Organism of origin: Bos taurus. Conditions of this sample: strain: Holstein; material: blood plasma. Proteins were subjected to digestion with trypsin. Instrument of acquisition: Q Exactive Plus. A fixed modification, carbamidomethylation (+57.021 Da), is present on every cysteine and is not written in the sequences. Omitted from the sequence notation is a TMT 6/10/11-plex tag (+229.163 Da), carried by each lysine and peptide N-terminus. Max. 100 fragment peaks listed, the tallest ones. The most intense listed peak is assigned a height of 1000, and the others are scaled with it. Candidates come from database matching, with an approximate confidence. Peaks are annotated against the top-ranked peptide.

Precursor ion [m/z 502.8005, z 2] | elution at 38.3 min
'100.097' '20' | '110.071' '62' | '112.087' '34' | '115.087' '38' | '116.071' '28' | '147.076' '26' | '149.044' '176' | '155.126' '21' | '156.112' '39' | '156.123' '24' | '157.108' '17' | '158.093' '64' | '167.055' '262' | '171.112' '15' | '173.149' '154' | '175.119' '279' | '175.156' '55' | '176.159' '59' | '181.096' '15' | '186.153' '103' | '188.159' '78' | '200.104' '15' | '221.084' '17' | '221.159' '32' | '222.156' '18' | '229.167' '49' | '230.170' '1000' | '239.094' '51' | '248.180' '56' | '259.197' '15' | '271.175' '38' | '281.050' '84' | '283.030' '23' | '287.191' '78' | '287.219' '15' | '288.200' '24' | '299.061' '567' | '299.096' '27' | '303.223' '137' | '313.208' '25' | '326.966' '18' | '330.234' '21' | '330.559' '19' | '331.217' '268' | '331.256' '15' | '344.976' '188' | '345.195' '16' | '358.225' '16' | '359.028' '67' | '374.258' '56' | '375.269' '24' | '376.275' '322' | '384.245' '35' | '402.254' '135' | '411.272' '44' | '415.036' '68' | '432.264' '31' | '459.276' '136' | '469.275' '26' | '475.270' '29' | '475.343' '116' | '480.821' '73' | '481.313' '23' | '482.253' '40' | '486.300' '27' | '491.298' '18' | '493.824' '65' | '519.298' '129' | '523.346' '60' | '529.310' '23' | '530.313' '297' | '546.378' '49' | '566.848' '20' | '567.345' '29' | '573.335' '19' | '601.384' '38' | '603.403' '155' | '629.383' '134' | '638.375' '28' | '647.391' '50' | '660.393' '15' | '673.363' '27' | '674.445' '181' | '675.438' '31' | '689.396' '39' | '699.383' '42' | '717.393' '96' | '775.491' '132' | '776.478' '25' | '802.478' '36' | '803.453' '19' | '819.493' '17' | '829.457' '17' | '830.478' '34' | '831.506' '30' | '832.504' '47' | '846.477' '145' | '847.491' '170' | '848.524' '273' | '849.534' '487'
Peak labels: nothing assigned
Best hit: none found